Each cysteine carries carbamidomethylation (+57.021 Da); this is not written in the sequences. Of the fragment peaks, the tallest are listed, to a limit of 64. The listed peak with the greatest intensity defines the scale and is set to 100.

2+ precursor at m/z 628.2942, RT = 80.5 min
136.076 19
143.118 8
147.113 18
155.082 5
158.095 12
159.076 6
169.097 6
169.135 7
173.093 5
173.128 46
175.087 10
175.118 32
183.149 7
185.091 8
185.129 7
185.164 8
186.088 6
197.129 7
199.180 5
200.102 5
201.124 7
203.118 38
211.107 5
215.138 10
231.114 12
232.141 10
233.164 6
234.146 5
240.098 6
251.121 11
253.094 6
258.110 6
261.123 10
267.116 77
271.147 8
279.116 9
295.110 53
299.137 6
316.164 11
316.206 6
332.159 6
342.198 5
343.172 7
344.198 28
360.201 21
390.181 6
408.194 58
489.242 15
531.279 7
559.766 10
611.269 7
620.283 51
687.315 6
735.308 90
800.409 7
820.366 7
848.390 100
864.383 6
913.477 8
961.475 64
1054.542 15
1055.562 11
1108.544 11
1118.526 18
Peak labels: 175.12: y1, 232.14: y2, 360.20: y3, 489.24: y4, 620.28: y5, 735.31: y6, 848.39: y7, 961.48: y8, 1108.54: y9, 295.11: b2, 408.19: b3, 158.10: y1-NH3, 343.17: y3-NH3, 231.11: b2-CH4SO, 344.20: b3-CH4SO, 390.18: b3-H2O, 267.12: a2, 186.09: int. QG, 240.10: int. EQ-H2O, 258.11: int. EQ
Leading candidate: M(+15.99)FLIDMEQGR - 0.99
Modified residues: oxidation on M1
Monoisotopic mass: 1254.5737 Da
Precursor error: +0.1 ppm
Share of listed intensity explained: 61%
Bonds covered: 9 of 9
Protein's organism: Cupriavidus metallidurans
Neutral mass: 1254.574 Da
Residues whose order the peaks leave open: none

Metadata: In terms of species, the sample is from Cupriavidus metallidurans CH34. Sample conditions: medium: Tris-buffered mineral salt medium with sodium gluconate. Proteolysis was carried out with trypsin. Measured on Orbitrap Exploris 480 (HCD).